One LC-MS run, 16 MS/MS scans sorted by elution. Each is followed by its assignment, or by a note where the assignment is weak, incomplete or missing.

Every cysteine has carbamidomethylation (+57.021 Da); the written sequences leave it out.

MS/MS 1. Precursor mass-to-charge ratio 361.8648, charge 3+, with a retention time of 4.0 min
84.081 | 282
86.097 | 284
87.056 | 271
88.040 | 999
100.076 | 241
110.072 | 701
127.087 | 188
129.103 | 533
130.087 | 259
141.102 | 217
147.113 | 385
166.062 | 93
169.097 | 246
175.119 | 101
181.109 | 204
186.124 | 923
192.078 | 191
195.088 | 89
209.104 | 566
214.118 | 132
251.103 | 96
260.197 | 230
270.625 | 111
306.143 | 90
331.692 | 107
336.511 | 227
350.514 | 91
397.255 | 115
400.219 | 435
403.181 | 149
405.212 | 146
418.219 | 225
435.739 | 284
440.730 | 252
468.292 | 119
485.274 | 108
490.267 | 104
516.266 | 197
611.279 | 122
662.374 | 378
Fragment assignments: 147.113 (y1 +K), 260.197 (y2 +I), 397.255 (y3 +H), 468.292 (y4 +A), 662.374 (y6 +GH), 331.692 (y6^2), 400.219 (y7^2 +H), 435.739 (y8^2 +A), 485.274 (y9^2 +V), 214.118 (b2 +NV), 129.103 (y1-H2O), 130.087 (y1-NH3), 87.056 (a1), 186.124 (a2), 181.109 (internal AH-CO), 195.088 (internal HG), 209.104 (internal AH), 403.181 (internal AHGH), 84.081 (Imm-K-NH3), 86.097 (Imm-L/I), 110.072 (Imm-H)
Suggested sequence: NVAHGHAHIK (confident, 99%)
Mass error: -0.7 ppm; Matched intensity: 62%; Bonds covered: 8 of 9; Protein's organism: Frankia alni

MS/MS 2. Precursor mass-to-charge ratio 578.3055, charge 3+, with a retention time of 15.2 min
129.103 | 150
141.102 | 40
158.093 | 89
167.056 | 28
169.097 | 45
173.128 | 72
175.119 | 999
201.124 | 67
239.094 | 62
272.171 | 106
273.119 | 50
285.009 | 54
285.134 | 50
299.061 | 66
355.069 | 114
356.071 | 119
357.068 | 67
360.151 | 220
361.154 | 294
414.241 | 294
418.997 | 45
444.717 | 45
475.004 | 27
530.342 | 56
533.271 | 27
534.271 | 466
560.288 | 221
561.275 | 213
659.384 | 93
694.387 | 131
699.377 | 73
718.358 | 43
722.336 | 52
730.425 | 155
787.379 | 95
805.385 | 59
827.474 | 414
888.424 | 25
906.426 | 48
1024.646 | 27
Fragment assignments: 530.342 (y4), 659.384 (y5 +E), 730.425 (y6 +A), 827.474 (y7 +P), 414.241 (y7^2), 718.358 (b7), 805.385 (b8 +S), 906.426 (b9 +T), 129.103 (y1-H2O), 787.379 (b8-H2O), 888.424 (b9-H2O), 444.717 (b9-H2O^2)
Suggested sequence: KVCSVSGSTPAENIRK (fairly confident, 90%)
Mass error: +0.5 ppm; Matched intensity: 28%; Bonds covered: 6 of 15; Protein's organism: Frankia alni

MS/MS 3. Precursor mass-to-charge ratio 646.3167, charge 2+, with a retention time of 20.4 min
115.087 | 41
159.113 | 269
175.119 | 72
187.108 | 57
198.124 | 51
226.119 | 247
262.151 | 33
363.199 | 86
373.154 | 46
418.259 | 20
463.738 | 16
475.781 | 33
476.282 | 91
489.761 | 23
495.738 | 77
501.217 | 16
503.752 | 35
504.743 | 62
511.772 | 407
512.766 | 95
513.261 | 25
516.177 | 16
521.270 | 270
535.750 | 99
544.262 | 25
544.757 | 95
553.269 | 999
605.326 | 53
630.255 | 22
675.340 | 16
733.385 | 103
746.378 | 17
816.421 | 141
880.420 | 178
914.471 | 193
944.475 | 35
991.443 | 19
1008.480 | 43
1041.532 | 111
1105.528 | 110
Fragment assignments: 175.119 (y1 +R), 262.151 (y2 +S), 363.199 (y3 +T), 476.282 (y4 +I), 605.326 (y5 +E), 733.385 (y6 +Q), 880.420 (y7 +M[+15.9949]), 1008.480 (y8 +Q), 504.743 (y8^2), 1105.528 (y9 +P), 553.269 (y9^2), 187.108 (b2 +SV), 816.421 (y7-CH4SO), 944.475 (y8-CH4SO), 991.443 (y8-NH3), 495.738 (y8-H2O^2), 1041.532 (y9-CH4SO), 521.270 (y9-CH4SO^2), 544.262 (y9-H2O^2), 544.757 (y9-NH3^2), 159.113 (a2), 198.124 (internal PQ-CO), 226.119 (internal PQ), 373.154 (internal PQM[+15.9949]), 501.217 (internal PQM[+15.9949]Q), 630.255 (internal PQM[+15.9949]QE)
Suggested sequence: SVPQM[+15.9949]QEITSR (confident, 99%)
Mass error: -3.8 ppm; Matched intensity: 76%; Bonds covered: 9 of 10; Protein's organism: Frankia alni

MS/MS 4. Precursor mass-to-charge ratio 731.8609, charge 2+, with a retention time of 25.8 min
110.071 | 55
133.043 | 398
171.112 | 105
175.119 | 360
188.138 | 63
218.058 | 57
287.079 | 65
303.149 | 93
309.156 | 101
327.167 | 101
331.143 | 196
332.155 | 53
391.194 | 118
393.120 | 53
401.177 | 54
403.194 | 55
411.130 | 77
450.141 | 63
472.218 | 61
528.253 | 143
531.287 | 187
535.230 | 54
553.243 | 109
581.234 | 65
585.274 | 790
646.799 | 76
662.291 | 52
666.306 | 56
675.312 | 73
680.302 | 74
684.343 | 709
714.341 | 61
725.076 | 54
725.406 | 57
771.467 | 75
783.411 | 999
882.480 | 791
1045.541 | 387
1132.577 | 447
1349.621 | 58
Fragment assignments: 175.119 (y1 +R), 391.194 (y3 +SE), 528.253 (y4 +H), 585.274 (y5 +G), 684.343 (y6 +V), 783.411 (y7 +V), 882.480 (y8 +V), 1045.541 (y9 +Y), 1132.577 (y10 +S), 646.799 (y11^2 +C), 1349.621 (y12 +G), 675.312 (y12^2), 171.112 (b2 +LG), 331.143 (b3 +C), 581.234 (b5 +SY), 680.302 (b6 +V), 666.306 (y12-H2O^2), 662.291 (b6-H2O), 303.149 (a3), 553.243 (a5), 218.058 (internal GC), 393.120 (internal CSY-H2O), 411.130 (internal CSY), 110.071 (Imm-H), 133.043 (Imm-C(cam))
Suggested sequence: LGCSYVVVGHSER (confident, 99%)
Mass error: +2.6 ppm; Matched intensity: 85%; Bonds covered: 11 of 12; Protein's organism: Frankia alni

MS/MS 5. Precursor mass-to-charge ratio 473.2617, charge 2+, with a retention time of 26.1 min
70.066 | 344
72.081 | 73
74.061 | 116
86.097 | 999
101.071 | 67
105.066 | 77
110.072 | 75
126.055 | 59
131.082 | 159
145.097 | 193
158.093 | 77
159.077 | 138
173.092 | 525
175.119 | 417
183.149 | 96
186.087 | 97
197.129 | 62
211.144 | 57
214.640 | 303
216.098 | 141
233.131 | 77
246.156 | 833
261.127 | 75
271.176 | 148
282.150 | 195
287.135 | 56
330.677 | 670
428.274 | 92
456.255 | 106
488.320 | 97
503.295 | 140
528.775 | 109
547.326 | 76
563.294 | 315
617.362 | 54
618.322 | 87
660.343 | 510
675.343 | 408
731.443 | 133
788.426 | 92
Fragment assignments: 175.119 (y1 +R), 563.294 (y5), 282.150 (y5^2), 660.343 (y6 +P), 330.677 (y6^2), 173.092 (b2 +TA), 158.093 (y1-NH3), 74.061 (a1), 145.097 (a2), 183.149 (internal LP-CO), 211.144 (internal LP), 70.066 (Imm-P), 86.097 (Imm-L/I)
Suggested sequence: TALPPAGYR (confident, 98%)
Mass error: +0.9 ppm; Matched intensity: 54%; Bonds covered: 4 of 8; Protein's organism: Frankia alni
Probable second peptide in the scan: SAIGDSALGR (2+, m/z 473.75): 159.077 (b2), 503.295 (y5), 618.322 (y6), 675.343 (y7), 788.426 (y8)

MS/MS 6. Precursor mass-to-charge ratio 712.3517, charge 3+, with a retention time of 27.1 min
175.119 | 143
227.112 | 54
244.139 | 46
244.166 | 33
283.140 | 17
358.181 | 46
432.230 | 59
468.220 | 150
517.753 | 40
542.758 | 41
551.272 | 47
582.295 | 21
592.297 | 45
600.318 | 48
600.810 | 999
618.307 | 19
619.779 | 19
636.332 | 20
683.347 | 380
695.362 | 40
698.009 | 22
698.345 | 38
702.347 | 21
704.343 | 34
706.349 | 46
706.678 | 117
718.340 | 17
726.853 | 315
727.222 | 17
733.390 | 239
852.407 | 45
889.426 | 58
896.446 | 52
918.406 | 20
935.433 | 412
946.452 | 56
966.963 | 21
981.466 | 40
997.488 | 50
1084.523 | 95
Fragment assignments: 175.119 (y1 +R), 432.230 (y3 +AW), 551.272 (y9^2), 600.810 (y10^2 +V), 726.853 (y12^2 +HD), 889.426 (y15^2 +PLD), 946.452 (y16^2 +N), 244.139 (b2 +SR), 358.181 (b3 +N), 683.347 (b6 +PLD), 935.433 (b8 +HD), 468.220 (b8^2), 517.753 (b9^2 +V), 852.407 (b15^2), 1084.523 (y9-NH3), 542.758 (y9-NH3^2), 592.297 (y10-NH3^2), 718.340 (y12-NH3^2), 227.112 (b2-NH3), 918.406 (b8-NH3), 706.349 (parent-H2O^3), 706.678 (parent-NH3^3)
Suggested sequence: SRNPLDHDVPTGREEAWR (fairly confident, 90%)
Mass error: +1.3 ppm; Matched intensity: 81%; Bonds covered: 7 of 17; Protein's organism: Frankia alni

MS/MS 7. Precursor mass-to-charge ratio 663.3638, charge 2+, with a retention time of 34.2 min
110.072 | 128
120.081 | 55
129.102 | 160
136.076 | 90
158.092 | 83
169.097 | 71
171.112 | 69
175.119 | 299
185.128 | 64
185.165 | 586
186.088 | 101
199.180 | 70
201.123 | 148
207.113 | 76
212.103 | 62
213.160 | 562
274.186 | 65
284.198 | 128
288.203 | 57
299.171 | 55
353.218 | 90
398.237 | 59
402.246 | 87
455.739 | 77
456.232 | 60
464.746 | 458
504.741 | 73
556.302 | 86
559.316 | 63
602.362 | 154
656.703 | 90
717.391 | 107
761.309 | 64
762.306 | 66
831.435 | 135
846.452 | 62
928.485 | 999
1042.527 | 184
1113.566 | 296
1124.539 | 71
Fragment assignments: 175.119 (y1 +R), 288.203 (y2 +L), 402.246 (y3 +N), 602.362 (y5 +TV), 717.391 (y6 +D), 831.435 (y7 +N), 928.485 (y8 +P), 464.746 (y8^2), 1042.527 (y9 +N), 1113.566 (y10 +A), 213.160 (b2 +VL), 284.198 (b3 +A), 398.237 (b4 +N), 158.092 (y1-NH3), 455.739 (y8-H2O^2), 456.232 (y8-NH3^2), 185.165 (a2), 185.128 (internal LA), 186.088 (internal AN), 201.123 (internal TV), 212.103 (internal NP), 299.171 (internal LAN)
Suggested sequence: VLANPNDTVNLR (confident, 99%)
Mass error: +2.4 ppm; Matched intensity: 77%; Bonds covered: 9 of 11; Protein's organism: Frankia alni

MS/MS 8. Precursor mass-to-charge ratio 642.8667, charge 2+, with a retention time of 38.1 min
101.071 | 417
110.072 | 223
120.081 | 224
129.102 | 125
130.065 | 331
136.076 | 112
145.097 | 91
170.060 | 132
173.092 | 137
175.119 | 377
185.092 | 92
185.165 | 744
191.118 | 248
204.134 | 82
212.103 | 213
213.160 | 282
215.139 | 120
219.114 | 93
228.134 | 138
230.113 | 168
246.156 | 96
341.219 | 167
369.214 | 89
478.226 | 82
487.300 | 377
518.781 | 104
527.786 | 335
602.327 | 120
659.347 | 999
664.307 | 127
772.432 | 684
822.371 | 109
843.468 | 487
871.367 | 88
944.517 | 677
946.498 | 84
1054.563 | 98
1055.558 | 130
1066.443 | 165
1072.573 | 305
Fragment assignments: 175.119 (y1 +R), 246.156 (y2 +A), 487.300 (y4 +QL), 602.327 (y5 +D), 659.347 (y6 +G), 772.432 (y7 +I), 843.468 (y8 +A), 944.517 (y9 +T), 1072.573 (y10 +Q), 213.160 (b2 +LV), 341.219 (b3 +Q), 1054.563 (y10-H2O), 1055.558 (y10-NH3), 527.786 (y10-H2O^2), 185.165 (a2), 145.097 (internal TA-CO), 173.092 (internal TA), 212.103 (internal QT-H2O), 228.134 (internal VQ), 230.113 (internal QT), 101.071 (Imm-Q)
Suggested sequence: LVQTAIGDQLAR (confident, 99%)
Mass error: -0.7 ppm; Matched intensity: 73%; Bonds covered: 9 of 11; Protein's organism: Frankia alni

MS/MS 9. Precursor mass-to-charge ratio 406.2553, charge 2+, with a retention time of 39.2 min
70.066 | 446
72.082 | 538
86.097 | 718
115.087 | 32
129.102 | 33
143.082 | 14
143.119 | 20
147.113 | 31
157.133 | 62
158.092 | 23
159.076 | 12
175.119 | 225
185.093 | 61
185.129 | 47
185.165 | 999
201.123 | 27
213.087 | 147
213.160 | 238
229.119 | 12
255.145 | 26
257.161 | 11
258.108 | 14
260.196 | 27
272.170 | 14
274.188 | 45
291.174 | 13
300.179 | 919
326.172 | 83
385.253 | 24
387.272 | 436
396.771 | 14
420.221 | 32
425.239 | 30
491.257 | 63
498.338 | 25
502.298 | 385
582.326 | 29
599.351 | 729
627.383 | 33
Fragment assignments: 175.119 (y1 +R), 274.188 (y2 +V), 387.272 (y3 +L), 502.298 (y4 +D), 599.351 (y5 +P), 300.179 (y5^2), 213.160 (b2 +VL), 425.239 (b4 +PD), 158.092 (y1-NH3), 257.161 (y2-NH3), 582.326 (y5-NH3), 291.174 (y5-H2O^2), 185.165 (a2), 185.093 (internal PD-CO), 201.123 (internal DL-CO), 213.087 (internal PD), 229.119 (internal DL), 326.172 (internal LPD), 70.066 (Imm-P), 72.082 (Imm-V), 86.097 (Imm-L/I)
Suggested sequence: VLPDLVR (leaning, 65%); or VIPDLVR (doubtful, 35%)
These differ only by I and L, which have the same mass.

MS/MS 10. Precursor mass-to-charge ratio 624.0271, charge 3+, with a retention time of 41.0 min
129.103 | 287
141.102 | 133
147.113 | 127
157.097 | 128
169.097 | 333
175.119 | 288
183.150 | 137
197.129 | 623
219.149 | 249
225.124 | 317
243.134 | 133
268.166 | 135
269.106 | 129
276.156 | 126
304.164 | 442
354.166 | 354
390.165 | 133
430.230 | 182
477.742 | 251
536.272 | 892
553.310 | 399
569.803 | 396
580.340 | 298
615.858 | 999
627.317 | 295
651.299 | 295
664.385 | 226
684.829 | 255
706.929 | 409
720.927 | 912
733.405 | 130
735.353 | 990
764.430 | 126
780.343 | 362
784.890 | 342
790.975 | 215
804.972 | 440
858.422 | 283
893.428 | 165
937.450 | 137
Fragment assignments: 430.230 (y5), 580.340 (b12^2), 615.858 (b13^2 +A), 664.385 (b14^2 +P), 720.927 (b15^2 +L), 804.972 (b17^2 +PA), 268.166 (internal PAV)
Suggested sequence: ARRPASPAAPALAPLPAVGS (fairly confident, 90%)
Mass error: +0.5 ppm; Matched intensity: 24%; Bonds covered: 5 of 19; Protein's organism: Frankia alni

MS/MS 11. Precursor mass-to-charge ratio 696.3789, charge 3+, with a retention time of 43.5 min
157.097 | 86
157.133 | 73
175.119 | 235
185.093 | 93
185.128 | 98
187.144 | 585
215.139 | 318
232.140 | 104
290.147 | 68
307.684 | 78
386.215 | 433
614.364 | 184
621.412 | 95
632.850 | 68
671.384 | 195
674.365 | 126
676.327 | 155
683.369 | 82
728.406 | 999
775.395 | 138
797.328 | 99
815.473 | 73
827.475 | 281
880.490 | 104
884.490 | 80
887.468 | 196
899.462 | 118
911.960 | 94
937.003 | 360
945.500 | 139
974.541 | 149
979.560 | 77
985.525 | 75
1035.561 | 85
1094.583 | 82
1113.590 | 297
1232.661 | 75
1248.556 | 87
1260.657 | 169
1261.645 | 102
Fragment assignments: 175.119 (y1 +R), 614.364 (y6), 307.684 (y6^2), 671.384 (y7 +G), 728.406 (y8 +G), 827.475 (y9 +V), 974.541 (y10 +F), 887.468 (y17^2), 937.003 (y18^2 +V), 215.139 (b2 +TL), 884.490 (b8), 985.525 (b9 +T), 1113.590 (b10 +Q), 1260.657 (b11 +F), 187.144 (a2), 1232.661 (a11), 157.097 (internal VG)
Suggested sequence: TLVADRVETQFVGGPATVAR (confident, 99%)
Mass error: -1.1 ppm; Matched intensity: 63%; Bonds covered: 10 of 19; Protein's organism: Frankia alni

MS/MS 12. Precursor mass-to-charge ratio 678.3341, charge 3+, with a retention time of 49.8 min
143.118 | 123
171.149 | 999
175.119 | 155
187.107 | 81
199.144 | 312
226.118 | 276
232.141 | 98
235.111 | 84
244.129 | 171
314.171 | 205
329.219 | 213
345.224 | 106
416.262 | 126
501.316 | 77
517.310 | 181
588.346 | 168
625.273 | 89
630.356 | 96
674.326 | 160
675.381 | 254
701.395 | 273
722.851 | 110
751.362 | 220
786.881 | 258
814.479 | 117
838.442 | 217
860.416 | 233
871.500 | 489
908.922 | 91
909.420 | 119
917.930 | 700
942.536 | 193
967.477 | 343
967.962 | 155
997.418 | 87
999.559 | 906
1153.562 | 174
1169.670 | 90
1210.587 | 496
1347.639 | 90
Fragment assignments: 175.119 (y1 +R), 232.141 (y2 +G), 345.224 (y3 +L), 416.262 (y4 +A), 517.310 (y5 +T), 588.346 (y6 +A), 675.381 (y7 +S), 838.442 (y8 +Y), 967.477 (y9 +E), 1153.562 (y10 +W), 1210.587 (y11 +G), 1347.639 (y12 +H), 674.326 (y12^2), 722.851 (y13^2 +P), 751.362 (y14^2 +G), 786.881 (y15^2 +A), 860.416 (y16^2 +F), 917.930 (y17^2 +D), 199.144 (b2 +VV), 314.171 (b3 +D), 908.922 (y17-H2O^2), 909.420 (y17-NH3^2), 171.149 (a2), 226.118 (internal AGP), 244.129 (internal ATA)
Suggested sequence: VVDFAGPHGWEYSATALGR (confident, 99%)
Mass error: +0.1 ppm; Matched intensity: 67%; Bonds covered: 17 of 18; Protein's organism: Frankia alni

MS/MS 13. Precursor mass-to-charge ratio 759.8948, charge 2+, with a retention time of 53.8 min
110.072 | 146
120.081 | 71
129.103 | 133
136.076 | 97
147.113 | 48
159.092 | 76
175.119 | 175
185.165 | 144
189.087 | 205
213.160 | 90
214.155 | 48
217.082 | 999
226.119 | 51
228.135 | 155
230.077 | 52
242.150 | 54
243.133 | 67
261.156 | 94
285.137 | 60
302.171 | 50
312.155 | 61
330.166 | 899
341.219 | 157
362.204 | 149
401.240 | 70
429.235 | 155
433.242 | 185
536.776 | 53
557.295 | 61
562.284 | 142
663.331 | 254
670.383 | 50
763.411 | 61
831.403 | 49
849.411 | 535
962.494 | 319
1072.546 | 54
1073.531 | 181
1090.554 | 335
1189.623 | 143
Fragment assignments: 147.113 (y1 +K), 261.156 (y2 +N), 362.204 (y3 +T), 433.242 (y4 +A), 562.284 (y5 +E), 663.331 (y6 +T), 849.411 (y7 +W), 962.494 (y8 +I), 1090.554 (y9 +Q), 1189.623 (y10 +V), 217.082 (b2 +SE), 330.166 (b3 +L), 429.235 (b4 +V), 557.295 (b5 +Q), 670.383 (b6 +I), 129.103 (y1-H2O), 831.403 (y7-H2O), 1072.546 (y9-H2O), 1073.531 (y9-NH3), 536.776 (y9-H2O^2), 312.155 (b3-H2O), 189.087 (a2), 302.171 (a3), 401.240 (a4), 185.165 (internal LV-CO), 213.160 (internal LV), 214.155 (internal QI-CO), 228.135 (internal VQ), 242.150 (internal QI), 243.133 (internal EL), 341.219 (internal LVQ), 159.092 (Imm-W)
Suggested sequence: SELVQIWTEATNK (confident, 99%)
Mass error: +1.6 ppm; Matched intensity: 89%; Bonds covered: 11 of 12; Protein's organism: Frankia alni

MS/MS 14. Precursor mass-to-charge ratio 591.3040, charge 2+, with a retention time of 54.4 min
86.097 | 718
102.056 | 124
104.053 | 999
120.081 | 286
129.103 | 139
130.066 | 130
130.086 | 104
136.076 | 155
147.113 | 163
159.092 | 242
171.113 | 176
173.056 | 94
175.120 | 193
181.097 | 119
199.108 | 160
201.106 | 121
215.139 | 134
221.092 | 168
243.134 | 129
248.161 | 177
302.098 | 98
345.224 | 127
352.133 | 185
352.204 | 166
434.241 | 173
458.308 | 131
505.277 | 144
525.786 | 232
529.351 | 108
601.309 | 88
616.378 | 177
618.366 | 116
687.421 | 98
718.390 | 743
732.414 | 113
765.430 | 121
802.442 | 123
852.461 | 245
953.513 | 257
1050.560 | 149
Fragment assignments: 147.113 (y1 +K), 248.161 (y2 +T), 434.241 (y3 +W), 505.277 (y4 +A), 618.366 (y5 +L), 765.430 (y6 +F), 852.461 (y7 +S), 953.513 (y8 +T), 1050.560 (y9 +P), 525.786 (y9^2), 129.103 (y1-H2O), 130.086 (y1-NH3), 201.106 (a2), 171.113 (internal PT-CO), 181.097 (internal PT-H2O), 199.108 (internal PT), 86.097 (Imm-L/I), 104.053 (Imm-M), 120.081 (Imm-F), 159.092 (Imm-W)
Suggested sequence: MPTSFLAWTK (confident, 99%)
Mass error: -1.4 ppm; Matched intensity: 60%; Bonds covered: 9 of 9; Protein's organism: Frankia alni

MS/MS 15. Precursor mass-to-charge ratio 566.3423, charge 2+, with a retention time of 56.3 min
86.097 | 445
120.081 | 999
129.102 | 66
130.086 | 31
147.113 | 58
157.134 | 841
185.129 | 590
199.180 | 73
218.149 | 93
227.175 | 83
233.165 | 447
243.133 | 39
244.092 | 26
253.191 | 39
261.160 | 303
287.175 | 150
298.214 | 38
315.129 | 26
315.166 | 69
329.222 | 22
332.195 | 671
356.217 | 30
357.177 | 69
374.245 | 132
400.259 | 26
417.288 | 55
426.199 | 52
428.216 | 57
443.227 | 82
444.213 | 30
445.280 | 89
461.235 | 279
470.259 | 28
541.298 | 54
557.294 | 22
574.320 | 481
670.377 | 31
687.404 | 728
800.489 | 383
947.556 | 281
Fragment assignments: 147.113 (y1 +K), 218.149 (y2 +A), 461.235 (y4 +EN), 574.320 (y5 +L), 687.404 (y6 +L), 947.556 (y8 +FL), 185.129 (b2 +AL), 332.195 (b3 +F), 445.280 (b4 +L), 800.489 (b7 +LLE), 129.102 (y1-H2O), 130.086 (y1-NH3), 315.166 (y3-NH3), 443.227 (y4-H2O), 444.213 (y4-NH3), 557.294 (y5-NH3), 670.377 (y6-NH3), 157.134 (a2), 417.288 (a4), 199.180 (internal LL-CO), 227.175 (internal LL), 233.165 (internal LF-CO), 243.133 (internal LE), 244.092 (internal EN), 261.160 (internal LF), 315.129 (internal ENA), 356.217 (internal LLE), 357.177 (internal LEN), 374.245 (internal LFL), 428.216 (internal LENA), 470.259 (internal LLEN), 86.097 (Imm-L/I), 120.081 (Imm-F)
Suggested sequence: ALFLLLENAK (confident, 99%)
Mass error: +0.1 ppm; Matched intensity: 95%; Bonds covered: 8 of 9; Protein's organism: Frankia alni

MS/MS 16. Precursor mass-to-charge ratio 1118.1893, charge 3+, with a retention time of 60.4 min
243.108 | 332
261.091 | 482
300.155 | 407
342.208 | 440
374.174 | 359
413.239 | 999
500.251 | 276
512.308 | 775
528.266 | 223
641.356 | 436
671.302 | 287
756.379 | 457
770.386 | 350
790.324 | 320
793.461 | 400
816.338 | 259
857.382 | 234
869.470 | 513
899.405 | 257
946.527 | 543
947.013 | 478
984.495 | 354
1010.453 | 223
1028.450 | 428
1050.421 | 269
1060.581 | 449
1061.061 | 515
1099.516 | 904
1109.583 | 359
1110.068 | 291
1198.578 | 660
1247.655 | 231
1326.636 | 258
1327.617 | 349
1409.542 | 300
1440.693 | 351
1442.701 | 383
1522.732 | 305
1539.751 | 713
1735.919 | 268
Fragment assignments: 342.208 (b3 +LVE), 413.239 (b4 +A), 512.308 (b5 +V), 641.356 (b6 +E), 756.379 (b7 +D), 869.470 (b8 +L), 984.495 (b9 +D), 1099.516 (b10 +D), 1198.578 (b11 +V), 1326.636 (b12 +Q), 1440.693 (b13 +N), 1539.751 (b14 +V), 1522.732 (b14-NH3), 243.108 (internal QN), 261.091 (internal ME), 300.155 (internal VEA), 374.174 (internal MEL)
Suggested sequence: LVEAVEDLDDVQNVWFNGDISDDVMELVSS (fairly confident, 90%)
Mass error: +3.6 ppm; Matched intensity: 53%; Bonds covered: 12 of 29; Protein's organism: Frankia alni
Probable second peptide in the scan: DIDRPFLMPIEDVFTITGR (2+, m/z 1118.08): 500.251 (b4), 793.461 (y7), 1442.701 (b12), 1735.919 (y15)

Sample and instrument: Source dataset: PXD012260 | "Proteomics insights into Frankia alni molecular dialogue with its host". Sample organism: Frankia alni ACN14a. Sample conditions: strain: ACN14a. Digestion was done with trypsin. Instrument: Q Exactive.